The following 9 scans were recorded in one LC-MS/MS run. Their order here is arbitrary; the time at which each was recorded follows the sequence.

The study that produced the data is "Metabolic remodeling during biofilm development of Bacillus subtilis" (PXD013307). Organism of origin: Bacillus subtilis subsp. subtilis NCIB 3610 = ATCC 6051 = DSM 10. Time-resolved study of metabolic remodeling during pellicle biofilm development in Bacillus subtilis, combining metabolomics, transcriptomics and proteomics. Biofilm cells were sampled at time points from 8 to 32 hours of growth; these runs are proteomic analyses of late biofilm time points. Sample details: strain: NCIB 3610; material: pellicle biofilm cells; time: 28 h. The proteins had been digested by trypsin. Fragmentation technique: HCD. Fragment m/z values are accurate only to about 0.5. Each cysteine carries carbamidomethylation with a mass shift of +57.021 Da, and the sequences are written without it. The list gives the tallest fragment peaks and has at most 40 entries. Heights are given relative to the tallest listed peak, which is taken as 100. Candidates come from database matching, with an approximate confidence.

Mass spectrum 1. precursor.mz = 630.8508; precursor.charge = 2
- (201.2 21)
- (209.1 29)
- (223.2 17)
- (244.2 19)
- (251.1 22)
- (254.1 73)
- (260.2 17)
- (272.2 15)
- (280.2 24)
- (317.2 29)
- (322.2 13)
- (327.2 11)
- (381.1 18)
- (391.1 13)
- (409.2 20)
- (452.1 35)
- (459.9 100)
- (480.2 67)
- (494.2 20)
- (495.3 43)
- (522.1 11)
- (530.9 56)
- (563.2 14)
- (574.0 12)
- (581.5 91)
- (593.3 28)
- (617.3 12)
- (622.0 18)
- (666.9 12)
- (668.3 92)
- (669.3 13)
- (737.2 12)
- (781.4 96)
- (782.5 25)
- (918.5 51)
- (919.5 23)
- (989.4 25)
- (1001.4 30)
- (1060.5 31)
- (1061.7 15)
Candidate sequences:
* VTAAHISTYGIK 0.99
Assignments: {"260.2": "y2", "317.2": "y3", "668.3": "y6", "781.4": "y7", "918.5": "y8", "459.9": "y8++", "989.4": "y9", "495.3": "y9++", "1060.5": "y10", "530.9": "y10++", "201.2": "b2", "272.2": "b3", "593.3": "b6", "1001.4": "b10", "563.2": "y5-H2O", "254.1": "b3-H2O", "244.2": "a3", "391.1": "y7++ or b8++", "480.2": "y4 or b5", "581.5": "y11++ or y5", "622.0": "precursor-H2O++", "669.3": "y6 13C", "782.5": "y7 13C", "919.5": "y8 13C", "1061.7": "y10 13C"}
RT (min): 27.7

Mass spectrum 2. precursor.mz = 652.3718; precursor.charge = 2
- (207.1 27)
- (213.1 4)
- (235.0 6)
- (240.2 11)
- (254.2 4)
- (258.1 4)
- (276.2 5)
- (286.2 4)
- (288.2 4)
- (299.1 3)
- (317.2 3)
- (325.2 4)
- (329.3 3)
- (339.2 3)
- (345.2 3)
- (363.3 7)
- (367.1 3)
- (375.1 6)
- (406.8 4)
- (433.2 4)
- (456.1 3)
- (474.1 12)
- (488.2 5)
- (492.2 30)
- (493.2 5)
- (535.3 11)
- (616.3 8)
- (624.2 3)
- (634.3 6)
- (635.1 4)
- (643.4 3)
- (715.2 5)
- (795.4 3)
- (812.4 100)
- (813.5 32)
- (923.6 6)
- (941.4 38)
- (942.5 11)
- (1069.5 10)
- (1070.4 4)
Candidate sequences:
* SFKEPVQLSLR 0.99
Assignments: {"288.2": "y2", "375.1": "y3", "488.2": "y4", "616.3": "y5", "812.4": "y7", "406.8": "y7++", "941.4": "y8", "1069.5": "y9", "535.3": "y9++", "235.0": "b2", "363.3": "b3", "492.2": "b4", "795.4": "y7-NH3", "923.6": "y8-H2O", "345.2": "b3-H2O", "474.1": "b4-H2O", "207.1": "a2", "643.4": "precursor-H2O++", "493.2": "b4 13C", "813.5": "y7 13C", "942.5": "y8 13C", "1070.4": "y9 13C"}
RT (min): 36.8

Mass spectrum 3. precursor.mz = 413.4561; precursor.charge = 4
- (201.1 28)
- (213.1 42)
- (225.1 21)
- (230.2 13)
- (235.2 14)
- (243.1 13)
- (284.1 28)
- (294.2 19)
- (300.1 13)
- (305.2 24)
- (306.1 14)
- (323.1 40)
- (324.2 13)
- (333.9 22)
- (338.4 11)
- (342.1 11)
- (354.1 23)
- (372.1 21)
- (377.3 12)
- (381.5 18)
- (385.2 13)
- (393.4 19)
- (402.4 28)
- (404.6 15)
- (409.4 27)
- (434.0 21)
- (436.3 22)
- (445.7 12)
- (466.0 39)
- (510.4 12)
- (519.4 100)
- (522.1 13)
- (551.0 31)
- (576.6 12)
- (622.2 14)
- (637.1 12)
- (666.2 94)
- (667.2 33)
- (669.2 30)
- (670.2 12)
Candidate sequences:
* HGQLDAVIHRDDM[Oxidation]K 0.99
Assignments: {"294.2": "y2", "466.0": "y7++", "551.0": "y9++", "323.1": "b3", "436.3": "b4", "622.2": "b11++ or b6"}
RT (min): 21.7

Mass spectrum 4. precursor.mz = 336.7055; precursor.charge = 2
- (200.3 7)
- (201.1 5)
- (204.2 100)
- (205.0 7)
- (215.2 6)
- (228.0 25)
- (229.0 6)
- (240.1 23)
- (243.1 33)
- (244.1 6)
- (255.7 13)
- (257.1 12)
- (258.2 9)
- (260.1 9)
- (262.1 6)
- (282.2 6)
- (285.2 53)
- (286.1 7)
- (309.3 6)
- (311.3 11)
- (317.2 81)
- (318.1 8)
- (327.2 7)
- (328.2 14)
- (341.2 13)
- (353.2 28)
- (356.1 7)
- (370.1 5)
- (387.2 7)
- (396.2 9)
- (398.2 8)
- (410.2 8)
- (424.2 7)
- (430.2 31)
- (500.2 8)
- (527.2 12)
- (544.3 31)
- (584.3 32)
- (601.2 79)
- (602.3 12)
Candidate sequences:
* AGNLLGK 0.98
Assignments: {"204.2": "y2", "317.2": "y3", "430.2": "y4", "544.3": "y5", "601.2": "y6", "243.1": "b3", "356.1": "b4", "215.2": "a3", "602.3": "y6 13C"}
RT (min): 22.5

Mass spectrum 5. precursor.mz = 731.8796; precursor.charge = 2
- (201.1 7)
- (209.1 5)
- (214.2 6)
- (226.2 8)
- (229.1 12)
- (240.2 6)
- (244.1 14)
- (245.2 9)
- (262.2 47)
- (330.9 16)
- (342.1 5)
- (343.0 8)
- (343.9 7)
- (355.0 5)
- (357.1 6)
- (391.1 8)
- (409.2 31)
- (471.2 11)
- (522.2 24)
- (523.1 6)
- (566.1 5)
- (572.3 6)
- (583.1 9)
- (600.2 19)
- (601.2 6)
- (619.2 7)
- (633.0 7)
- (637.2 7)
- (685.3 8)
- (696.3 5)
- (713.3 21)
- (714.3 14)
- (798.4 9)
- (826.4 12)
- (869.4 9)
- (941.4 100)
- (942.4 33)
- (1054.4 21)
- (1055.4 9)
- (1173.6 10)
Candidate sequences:
* GREQEIIDIFDK 0.99
Assignments: {"262.2": "y2", "409.2": "y3", "522.2": "y4", "637.2": "y5", "214.2": "b2", "343.0": "b3", "471.2": "b4", "600.2": "b5", "713.3": "b6", "357.1": "b6++", "826.4": "b7", "941.4": "b8", "1054.4": "b9", "244.1": "y2-H2O", "391.1": "y3-H2O", "619.2": "y5-H2O", "583.1": "b5-NH3", "696.3": "b6-NH3", "572.3": "a5", "685.3": "a6", "798.4": "a7", "1173.6": "a10", "523.1": "y4 13C", "601.2": "b5 13C", "942.4": "b8 13C", "1055.4": "b9 13C"}
RT (min): 44.1

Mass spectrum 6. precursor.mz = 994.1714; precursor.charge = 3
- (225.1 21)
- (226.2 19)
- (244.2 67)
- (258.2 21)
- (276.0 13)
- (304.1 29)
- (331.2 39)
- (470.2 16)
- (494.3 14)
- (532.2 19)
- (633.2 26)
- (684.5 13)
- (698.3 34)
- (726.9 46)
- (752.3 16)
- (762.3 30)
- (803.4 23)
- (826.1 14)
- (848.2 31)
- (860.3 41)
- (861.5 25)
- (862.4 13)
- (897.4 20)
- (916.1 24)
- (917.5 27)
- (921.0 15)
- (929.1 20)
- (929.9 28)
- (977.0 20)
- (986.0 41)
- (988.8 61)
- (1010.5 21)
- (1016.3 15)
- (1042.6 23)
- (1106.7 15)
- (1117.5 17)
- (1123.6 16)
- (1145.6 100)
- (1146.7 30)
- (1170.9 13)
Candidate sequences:
* RAIEAGFDGVEIHGANGYLIQQFYSPK 0.99
Assignments: {"244.2": "y2", "331.2": "y3", "494.3": "y4", "897.4": "y7", "1010.5": "y8", "1123.6": "y9", "470.2": "b4", "917.5": "b9", "1145.6": "b11", "698.3": "b13++", "726.9": "b14++", "762.3": "b15++", "848.2": "b17++", "929.9": "b18++", "986.0": "b19++", "1042.6": "b20++", "1106.7": "b21++", "1170.9": "b22++", "752.3": "y6-NH3", "977.0": "b19-H2O++", "1117.5": "a11", "1146.7": "b11 13C"}
RT (min): 49.2

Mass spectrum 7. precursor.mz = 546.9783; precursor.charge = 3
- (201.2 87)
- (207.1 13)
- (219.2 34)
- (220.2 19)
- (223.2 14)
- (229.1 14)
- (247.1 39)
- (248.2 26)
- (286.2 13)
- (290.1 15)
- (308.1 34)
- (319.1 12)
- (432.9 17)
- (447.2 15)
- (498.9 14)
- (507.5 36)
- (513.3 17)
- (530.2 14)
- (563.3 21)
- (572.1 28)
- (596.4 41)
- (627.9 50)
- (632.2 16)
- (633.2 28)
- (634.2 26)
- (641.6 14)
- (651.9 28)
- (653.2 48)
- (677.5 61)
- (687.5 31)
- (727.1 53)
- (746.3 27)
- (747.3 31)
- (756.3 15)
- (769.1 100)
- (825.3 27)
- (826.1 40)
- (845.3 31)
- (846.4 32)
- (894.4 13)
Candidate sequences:
* GEVVEELRLTPVAAR 0.99
Assignments: {"498.9": "y9++", "563.3": "y10++", "627.9": "y11++", "677.5": "y12++", "727.1": "y13++", "286.2": "b3", "756.3": "b7", "229.1": "y2-NH3", "894.4": "b8-H2O", "513.3": "y5 or b9++"}
RT (min): 40.1

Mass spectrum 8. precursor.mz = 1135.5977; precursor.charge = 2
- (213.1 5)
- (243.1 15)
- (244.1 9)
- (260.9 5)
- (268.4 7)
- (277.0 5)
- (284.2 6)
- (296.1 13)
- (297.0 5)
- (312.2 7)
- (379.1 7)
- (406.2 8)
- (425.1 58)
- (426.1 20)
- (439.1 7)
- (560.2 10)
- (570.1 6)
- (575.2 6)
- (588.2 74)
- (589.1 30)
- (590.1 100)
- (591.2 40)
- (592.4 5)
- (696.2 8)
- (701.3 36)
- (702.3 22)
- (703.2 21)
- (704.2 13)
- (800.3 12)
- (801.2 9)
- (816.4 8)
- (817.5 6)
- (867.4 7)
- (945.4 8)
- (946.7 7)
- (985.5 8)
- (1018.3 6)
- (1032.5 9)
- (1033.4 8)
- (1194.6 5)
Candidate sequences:
* [Gln->pyro-Glu]-QALEYLVQGGPVSEILPNGFR 0.99
Assignments: {"379.1": "y3", "590.1": "y5", "816.4": "y7", "945.4": "y8", "1032.5": "y9", "296.1": "b3", "425.1": "b4", "588.2": "b5", "701.3": "b6", "800.3": "b7", "985.5": "b9", "570.1": "b5-H2O", "560.2": "a5", "426.1": "b4 13C", "589.1": "b5 13C", "591.2": "y5 13C"}
RT (min): 71.6

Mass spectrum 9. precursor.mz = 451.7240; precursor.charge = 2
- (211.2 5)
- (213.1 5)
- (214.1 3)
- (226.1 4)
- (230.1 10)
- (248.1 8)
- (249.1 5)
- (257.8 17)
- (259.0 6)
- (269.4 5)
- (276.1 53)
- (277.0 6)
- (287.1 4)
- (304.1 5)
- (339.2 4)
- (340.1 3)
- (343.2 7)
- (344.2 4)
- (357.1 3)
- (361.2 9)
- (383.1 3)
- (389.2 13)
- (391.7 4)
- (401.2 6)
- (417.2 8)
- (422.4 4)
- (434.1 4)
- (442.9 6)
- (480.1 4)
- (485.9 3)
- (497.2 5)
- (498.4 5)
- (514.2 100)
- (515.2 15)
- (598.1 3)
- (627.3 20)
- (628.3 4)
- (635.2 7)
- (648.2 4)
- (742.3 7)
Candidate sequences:
* CDIPIER 0.99
Assignments: {"304.1": "y2", "417.2": "y3", "514.2": "y4", "257.8": "y4++", "627.3": "y5", "742.3": "y6", "276.1": "b2", "389.2": "b3", "287.1": "y2-NH3", "497.2": "y4-NH3", "361.2": "a3", "515.2": "y4 13C", "628.3": "y5 13C"}
RT (min): 26.8